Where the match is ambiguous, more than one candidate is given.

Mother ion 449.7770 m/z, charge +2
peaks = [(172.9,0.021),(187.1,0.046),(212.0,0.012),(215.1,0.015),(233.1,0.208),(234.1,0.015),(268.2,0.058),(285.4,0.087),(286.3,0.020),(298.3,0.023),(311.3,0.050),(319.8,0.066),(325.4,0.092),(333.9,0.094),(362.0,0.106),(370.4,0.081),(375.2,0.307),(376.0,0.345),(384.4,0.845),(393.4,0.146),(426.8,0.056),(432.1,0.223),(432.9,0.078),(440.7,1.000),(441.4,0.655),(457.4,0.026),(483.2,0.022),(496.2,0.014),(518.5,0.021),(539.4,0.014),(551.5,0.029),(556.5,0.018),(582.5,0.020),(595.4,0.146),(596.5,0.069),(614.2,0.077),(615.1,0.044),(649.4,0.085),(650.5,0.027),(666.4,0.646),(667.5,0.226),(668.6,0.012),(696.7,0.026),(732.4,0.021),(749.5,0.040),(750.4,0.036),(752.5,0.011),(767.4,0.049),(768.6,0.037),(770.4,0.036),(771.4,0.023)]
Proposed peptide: KRPNVATI, probability 99%
Calculated mass: 897.5396 Da
Precursor mass error: -0.2 ppm
Explained intensity: 58%
Cleavages seen: 6 of 7
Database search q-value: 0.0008
Neutral mass: 897.539 Da
Residues the ladder does not order: P3-N4
Matched peaks:
233.1	y2
268.2	b2-NH3
285.4	b2
333.9	b6(2+)
384.4	b7(2+)
440.7	precursor-H2O(2+)
496.2	b4
595.4	b5
596.5	b5+i
614.2	y6
649.4	b6-NH3
650.5	b6-NH3+i
666.4	b6
667.5	b6+i
749.5	b7-H2O
767.4	b7
770.4	y7
771.4	y7+i

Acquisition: Sample: Homo sapiens. Sample conditions: strain: MCF-7; material: cells; extract: immunoprecipitate, in-gel trypsin digest. Protease for the digest: trypsin. Expect fragment mass errors of up to 0.5 m/z.